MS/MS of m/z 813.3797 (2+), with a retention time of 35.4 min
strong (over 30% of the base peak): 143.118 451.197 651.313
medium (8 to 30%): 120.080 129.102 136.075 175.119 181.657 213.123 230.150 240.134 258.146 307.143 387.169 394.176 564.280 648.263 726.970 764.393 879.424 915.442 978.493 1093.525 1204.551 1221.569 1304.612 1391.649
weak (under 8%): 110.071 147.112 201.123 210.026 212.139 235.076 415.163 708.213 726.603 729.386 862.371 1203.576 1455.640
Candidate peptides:
1. (+57.02)-ISM(+15.99)QDVDLSLGSC(+57.02)K [85%]
Modified residues: carbamidomethylation on the N-terminus, oxidation on M3 and carbamidomethylation on C13
Molecular formula: C65H112N18O26S2
Explained intensity: 76%
Organism: Mus musculus
Peak labels:
y1-H2O 129.102
a1 143.118
y1 147.112
int. LS 201.123
a2 230.150
int. SM(+15.99) 235.076
b2-H2O 240.134
b2 258.146
y2 307.143
b3-H2O 387.169
y3 394.176
y4 451.197
y5 564.280
b5 648.263
y6 651.313
y7 764.393
b7 862.371
y8 879.424
y9 978.493
y10 1093.525
y11-H2O 1203.576
y11-NH3 1204.551
y11 1221.569
y12-CH4SO 1304.612
y13-CH4SO 1391.649
y13 1455.640

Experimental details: Species of origin: Mus musculus. The sample: material: keratinocytes; genotype: Cre-inducible TurboID-MAP3K1 transgenic. Peptides were generated by digestion with trypsin. Mass spectrometer Orbitrap Eclipse, fragmentation HCD.